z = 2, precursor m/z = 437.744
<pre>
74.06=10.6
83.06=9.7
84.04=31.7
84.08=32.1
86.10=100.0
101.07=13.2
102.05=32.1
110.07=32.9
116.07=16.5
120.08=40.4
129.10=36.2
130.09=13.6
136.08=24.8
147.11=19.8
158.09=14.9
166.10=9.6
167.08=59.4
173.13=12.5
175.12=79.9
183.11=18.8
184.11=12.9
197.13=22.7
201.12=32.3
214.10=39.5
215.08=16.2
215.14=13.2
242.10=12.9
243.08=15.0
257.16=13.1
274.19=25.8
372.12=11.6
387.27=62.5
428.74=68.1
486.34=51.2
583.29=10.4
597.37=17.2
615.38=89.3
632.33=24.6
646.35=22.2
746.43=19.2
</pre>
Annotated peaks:
| m/z | ion |
|---|---|
| 175.12 | y1 +R |
| 274.19 | y2 +V |
| 387.27 | y3 +L |
| 486.34 | y4 +V |
| 615.38 | y5 +E |
| 746.43 | y6 +M |
| 158.09 | y1-NH3 |
| 257.16 | y2-NH3 |
| 597.37 | y5-H2O |
| 242.10 | b2-H2O |
| 243.08 | b2-NH3 |
| 372.12 | b3-NH3 |
| 583.29 | b5-H2O |
| 101.07 | a1 |
| 428.74 | p-H2O++ |
| 84.04 | immonium E-H2O |
| 86.10 | immonium L/I |
| 102.05 | immonium E |
Sequence: QMEVLVR 99%
Chemical formula: C37H67N11O11S; Calculated monoisotopic mass: 873.4742 Da; Explained intensity: 56%; Source protein: Clu domain-containing protein (TGME49_240380, S8F7I2); Organism: Toxoplasma gondii; Precursor neutral mass: 873.473 Da; Residues the ladder does not order: none

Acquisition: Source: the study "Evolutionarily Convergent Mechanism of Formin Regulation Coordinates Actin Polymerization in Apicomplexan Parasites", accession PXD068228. Sampled organism(s): Toxoplasma gondii ME49. The sample: strain: ME49; extract: in-gel tryptic digest. The protease used was trypsin. Instrument for these spectra: Orbitrap Eclipse.